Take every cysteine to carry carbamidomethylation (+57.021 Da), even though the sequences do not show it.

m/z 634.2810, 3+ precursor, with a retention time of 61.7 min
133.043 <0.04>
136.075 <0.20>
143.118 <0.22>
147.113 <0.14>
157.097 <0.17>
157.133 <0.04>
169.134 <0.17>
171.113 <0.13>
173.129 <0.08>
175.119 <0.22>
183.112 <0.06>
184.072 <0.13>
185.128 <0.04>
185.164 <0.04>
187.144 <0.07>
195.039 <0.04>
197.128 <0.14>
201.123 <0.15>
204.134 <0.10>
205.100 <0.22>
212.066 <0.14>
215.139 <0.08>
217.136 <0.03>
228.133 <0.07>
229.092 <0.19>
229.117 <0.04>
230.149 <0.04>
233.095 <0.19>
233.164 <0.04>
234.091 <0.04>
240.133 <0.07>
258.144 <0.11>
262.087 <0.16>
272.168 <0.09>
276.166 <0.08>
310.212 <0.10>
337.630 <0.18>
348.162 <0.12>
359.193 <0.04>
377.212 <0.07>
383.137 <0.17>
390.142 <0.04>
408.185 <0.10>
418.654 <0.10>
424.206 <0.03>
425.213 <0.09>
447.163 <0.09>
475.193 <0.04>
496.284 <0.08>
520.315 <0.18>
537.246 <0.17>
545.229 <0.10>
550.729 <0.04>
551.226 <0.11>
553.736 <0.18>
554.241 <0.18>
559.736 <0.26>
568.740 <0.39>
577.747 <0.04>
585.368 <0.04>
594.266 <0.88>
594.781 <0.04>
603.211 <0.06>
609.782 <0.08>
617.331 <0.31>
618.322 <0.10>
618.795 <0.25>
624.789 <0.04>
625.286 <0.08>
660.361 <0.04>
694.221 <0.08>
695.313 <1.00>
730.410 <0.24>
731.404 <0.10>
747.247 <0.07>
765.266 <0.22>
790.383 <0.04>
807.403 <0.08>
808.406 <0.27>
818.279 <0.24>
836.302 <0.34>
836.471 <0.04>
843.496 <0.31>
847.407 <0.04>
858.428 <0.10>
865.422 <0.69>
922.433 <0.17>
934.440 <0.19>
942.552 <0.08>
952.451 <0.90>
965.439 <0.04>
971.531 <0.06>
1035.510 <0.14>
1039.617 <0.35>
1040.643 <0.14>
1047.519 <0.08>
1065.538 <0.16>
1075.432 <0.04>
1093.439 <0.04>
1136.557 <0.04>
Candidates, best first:
1. TCQGSCAALSGLTGCTTR: 99%
Mods: only the fixed ones
Calculated monoisotopic mass: 1899.8237 Da
Share of listed intensity explained: 51%
Cleavages seen: 15 of 17
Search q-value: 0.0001
Protein: IgGFc-binding protein (FCGBP, Q9Y6R7)
Residues: 5133-5150
Taxon: Homo sapiens
Neutral mass: 1899.821 Da
Order not fixed by the main ion series: T1-C2, S5-C6
What each peak is:
- 695.313: y6
- 952.451: y9
- 594.266: y5
- 865.422: y8
- 836.302: b8
- 808.406: y7
- 818.279: b8-H2O
- 143.118: internal GL-CO
- 765.266: b7
- 175.119: y1
- 934.440: y9-H2O
- 537.246: y4
- 262.087: b2
- 1065.538: y10
- 201.123: internal LS
- 197.128: internal LT-H2O
- 171.113: internal GL
- 348.162: y6^2
- 258.144: internal LSG
- 447.163: b4
- 694.221: b6
- 215.139: internal LT
- 173.129: internal LS-CO
- 276.166: y2
- 1047.519: y10-H2O
- 377.212: y3
- 240.133: internal LSG-H2O
- 187.144: internal LT-CO
- 747.247: b7-H2O
- 183.112: internal LS-H2O
- 157.133: internal AL-CO
- 847.407: y8-H2O
- 133.043: imm C(cam)
- 390.142: b3
- 234.091: a2
- 1075.432: b11-H2O
- 359.193: internal SGLT
- 185.128: internal AL
- 1136.557: y11
- 790.383: y7-H2O
- 1093.439: b11
- 424.206: y8-H2O^2

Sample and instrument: Protein digestion was performed with trypsin.